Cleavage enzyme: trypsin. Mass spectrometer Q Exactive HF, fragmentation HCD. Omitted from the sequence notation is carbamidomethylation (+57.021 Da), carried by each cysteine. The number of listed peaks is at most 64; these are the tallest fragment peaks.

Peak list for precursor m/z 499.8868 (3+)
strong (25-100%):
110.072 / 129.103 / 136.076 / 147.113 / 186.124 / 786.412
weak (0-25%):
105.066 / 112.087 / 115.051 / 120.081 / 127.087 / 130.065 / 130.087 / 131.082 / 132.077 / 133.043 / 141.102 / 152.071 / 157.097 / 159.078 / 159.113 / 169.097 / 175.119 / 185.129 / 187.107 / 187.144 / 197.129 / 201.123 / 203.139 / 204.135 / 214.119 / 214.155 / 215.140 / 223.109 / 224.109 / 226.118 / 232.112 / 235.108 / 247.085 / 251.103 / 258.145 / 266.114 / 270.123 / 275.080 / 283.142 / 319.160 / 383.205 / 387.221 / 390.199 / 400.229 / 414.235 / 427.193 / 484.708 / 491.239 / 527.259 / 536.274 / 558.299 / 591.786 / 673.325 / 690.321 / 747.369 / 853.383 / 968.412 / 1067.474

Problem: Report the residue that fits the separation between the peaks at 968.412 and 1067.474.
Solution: The distance between the peaks is 99.062, which fits the residue mass of valine (V), 99.068.

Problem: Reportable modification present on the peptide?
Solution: Nope.

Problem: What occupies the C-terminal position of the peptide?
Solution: Residue: lysine (K).

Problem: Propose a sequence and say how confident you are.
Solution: GVNCVDYYHGGEK
How sure: 98%
Alternative assignments: -

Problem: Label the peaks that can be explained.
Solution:
- a2, 129.10
- internal VN-CO, 186.12
- Y immonium, 136.08
- y1, 147.11
- H immonium, 110.07
- internal VN, 214.12
- y1-NH3, 130.09
- y5, 527.26
- b2, 157.10
- y4, 390.20
- y8, 968.41
- internal NC, 275.08
- y6, 690.32
- y8++, 484.71
- y7, 853.38
- y9, 1067.47
- internal GG, 115.05
- C(cam) immonium, 133.04
- y7++, 427.19
- y2-H2O, 258.15
- internal NC-CO, 247.09